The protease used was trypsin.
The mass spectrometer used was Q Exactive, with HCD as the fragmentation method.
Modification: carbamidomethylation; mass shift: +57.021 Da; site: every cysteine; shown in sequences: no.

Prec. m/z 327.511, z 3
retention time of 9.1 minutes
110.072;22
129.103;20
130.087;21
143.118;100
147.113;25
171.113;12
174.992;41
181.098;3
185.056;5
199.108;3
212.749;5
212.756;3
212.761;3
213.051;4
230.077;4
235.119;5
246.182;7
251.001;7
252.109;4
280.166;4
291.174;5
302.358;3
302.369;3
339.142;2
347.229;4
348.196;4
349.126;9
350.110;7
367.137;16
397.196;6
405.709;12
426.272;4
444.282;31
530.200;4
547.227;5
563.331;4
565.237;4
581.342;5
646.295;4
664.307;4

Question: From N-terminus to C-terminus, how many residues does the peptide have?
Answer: Residues: 9.

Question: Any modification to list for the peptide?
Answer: The answer is no.

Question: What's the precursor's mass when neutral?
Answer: From (m/z − 1.00728) × 3 we get 979.511 Da.

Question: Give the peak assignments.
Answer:
* 110.07 = imm(H)
* 129.10 = y1-H2O
* 130.09 = y1-NH3
* 143.12 = a2
* 147.11 = y1
* 171.11 = b2
* 181.10 = int(PT-H2O)
* 199.11 = int(PT)
* 230.08 = int(DN)
* 235.12 = int(HP)
* 246.18 = y2
* 252.11 = int(NH)
* 291.17 = y5^2
* 347.23 = y3
* 348.20 = y6^2
* 367.14 = int(DNH)
* 397.20 = y7-NH3^2
* 405.71 = y7^2
* 426.27 = y4-H2O
* 444.28 = y4
* 563.33 = y5-H2O
* 581.34 = y5

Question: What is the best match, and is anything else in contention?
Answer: GLDNHPTVK
Match confidence: very high, 99%

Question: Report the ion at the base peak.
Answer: The peak at m/z 143.118 is the ion a2, which here means the first 2 residues (GL), charge 1+, minus CO.

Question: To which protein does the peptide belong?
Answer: Agglutination protein (C3928_04805, A0A2S6F1N7), residues 241 to 249 (other genes whose proteins hold it: 5).

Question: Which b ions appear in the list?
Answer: b2.

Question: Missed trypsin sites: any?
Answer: None were missed.